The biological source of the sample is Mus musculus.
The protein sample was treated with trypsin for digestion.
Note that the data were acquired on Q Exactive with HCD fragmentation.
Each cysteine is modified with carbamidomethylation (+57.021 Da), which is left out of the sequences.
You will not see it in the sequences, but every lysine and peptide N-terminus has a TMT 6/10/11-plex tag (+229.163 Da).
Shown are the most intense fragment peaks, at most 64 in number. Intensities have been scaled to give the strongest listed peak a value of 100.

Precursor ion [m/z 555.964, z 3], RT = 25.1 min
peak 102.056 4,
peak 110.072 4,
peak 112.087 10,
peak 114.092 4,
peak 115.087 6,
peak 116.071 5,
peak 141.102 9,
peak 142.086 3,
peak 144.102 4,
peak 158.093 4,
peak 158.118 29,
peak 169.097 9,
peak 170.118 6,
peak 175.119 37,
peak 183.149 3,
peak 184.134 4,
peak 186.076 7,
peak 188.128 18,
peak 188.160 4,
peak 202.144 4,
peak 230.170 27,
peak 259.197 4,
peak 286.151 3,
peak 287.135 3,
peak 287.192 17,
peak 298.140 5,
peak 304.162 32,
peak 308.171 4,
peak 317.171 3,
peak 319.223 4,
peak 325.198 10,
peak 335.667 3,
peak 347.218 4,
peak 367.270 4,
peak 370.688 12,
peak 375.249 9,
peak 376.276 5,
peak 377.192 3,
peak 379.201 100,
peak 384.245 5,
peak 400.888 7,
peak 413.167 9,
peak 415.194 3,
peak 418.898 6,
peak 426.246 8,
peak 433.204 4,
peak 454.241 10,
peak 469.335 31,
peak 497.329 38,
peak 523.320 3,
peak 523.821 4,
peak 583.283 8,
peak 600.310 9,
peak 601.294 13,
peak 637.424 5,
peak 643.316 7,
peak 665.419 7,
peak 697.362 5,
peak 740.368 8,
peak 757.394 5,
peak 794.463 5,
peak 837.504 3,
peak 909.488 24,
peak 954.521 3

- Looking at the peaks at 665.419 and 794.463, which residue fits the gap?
  The difference is 129.044, which corresponds to glutamate (E), residue mass 129.043.

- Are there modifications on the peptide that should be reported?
  The answer is no.

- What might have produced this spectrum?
  GPLPAEDPAREER - 99%

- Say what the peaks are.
  102.056 is imm. E, 112.087 is imm. R-17, 141.102 is int PA-28, 158.093 is y1-17, 169.097 is int PA, 175.119 is y1, 230.170 is intact tag, 259.197 is a1, 286.151 is y2-18, 287.135 is y2-17, 287.192 is b1, 298.140 is int PAE, 304.162 is y2, 325.198 is int PAR, 370.688 is y6-17^2+, 379.201 is y6^2+, 384.245 is b2, 413.167 is int PAED, 415.194 is y3-18, 433.204 is y3, 454.241 is int PARE, 469.335 is a3, 497.329 is b3, 583.283 is int PAREE, 637.424 is a5, 643.316 is y5-17, 665.419 is b5, 740.368 is y6-17, 757.394 is y6, 794.463 is b6, 909.488 is b7

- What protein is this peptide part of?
  Plectin (Plec, Q9QXS1), residues 131 to 143.

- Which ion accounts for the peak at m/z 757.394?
  mz=757.394; ion=y6; description=the last 6 residues (PAREER), charge 1+

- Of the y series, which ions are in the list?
  y1, y2, y3 and y6.